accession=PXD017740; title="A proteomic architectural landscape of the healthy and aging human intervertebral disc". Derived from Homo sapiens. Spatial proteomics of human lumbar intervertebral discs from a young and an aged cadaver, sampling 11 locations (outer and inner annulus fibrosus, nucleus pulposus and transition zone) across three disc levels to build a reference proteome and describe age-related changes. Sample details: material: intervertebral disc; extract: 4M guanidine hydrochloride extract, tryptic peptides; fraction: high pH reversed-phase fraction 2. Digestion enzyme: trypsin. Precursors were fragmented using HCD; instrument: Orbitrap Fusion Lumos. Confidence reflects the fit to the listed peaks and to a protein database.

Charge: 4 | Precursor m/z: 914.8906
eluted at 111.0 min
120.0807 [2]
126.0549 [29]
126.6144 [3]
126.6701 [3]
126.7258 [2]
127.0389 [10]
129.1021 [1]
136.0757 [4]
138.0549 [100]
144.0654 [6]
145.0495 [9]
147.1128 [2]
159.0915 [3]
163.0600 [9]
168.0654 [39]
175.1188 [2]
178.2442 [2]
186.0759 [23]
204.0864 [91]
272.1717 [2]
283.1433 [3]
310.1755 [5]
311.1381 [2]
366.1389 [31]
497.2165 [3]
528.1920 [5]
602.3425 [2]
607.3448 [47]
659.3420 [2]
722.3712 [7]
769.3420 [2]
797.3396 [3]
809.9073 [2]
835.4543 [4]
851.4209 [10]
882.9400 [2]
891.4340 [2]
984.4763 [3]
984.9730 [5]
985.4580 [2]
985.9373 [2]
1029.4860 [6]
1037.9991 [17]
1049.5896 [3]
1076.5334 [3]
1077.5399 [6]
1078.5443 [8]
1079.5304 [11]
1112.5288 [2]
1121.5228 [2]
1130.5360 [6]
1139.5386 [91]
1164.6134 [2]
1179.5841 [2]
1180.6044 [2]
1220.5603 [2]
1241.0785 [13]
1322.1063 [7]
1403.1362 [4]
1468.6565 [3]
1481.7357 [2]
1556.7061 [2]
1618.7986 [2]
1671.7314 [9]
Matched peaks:
y1 +K 147.1128
y2 +Y 310.1755
y5 +PSL 607.3448
y6 +D 722.3712
y7 +L 835.4543
y9 +TL 1049.5896
y10 +D 1164.6134
y14^2 882.9400
b2 +YF 311.1381
b3 +W 497.2165
b5 +YH 797.3396
b11 1468.6565
y1-H2O 129.1021
a2 283.1433
a5 769.3420
ox HexNAc fragment 138.0549
ox HexNAc fragment 144.0654
ox HexNAc-2H2O 168.0654
ox HexNAc-H2O 186.0759
ox HexNAc 204.0864
ox HexHexNAc 366.1389
ox Hex2HexNAc 528.1920
Y0^2 1037.9991
Y1^2 1139.5386
Y2^2 1241.0785
Y3^2 1322.1063
Y4^2 1403.1362
F immonium 120.0807
Y immonium 136.0757
W immonium 159.0915
Peptide: YFWYHN(+1581.56)DTLLDPSLYK
Chance of being right: 90%
Molecular formula: C161H234N24O72; Calculated mass: 3655.5387 Da; Intensity explained: 76%; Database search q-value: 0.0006; Species: Homo sapiens; Measured neutral mass: 3655.533 Da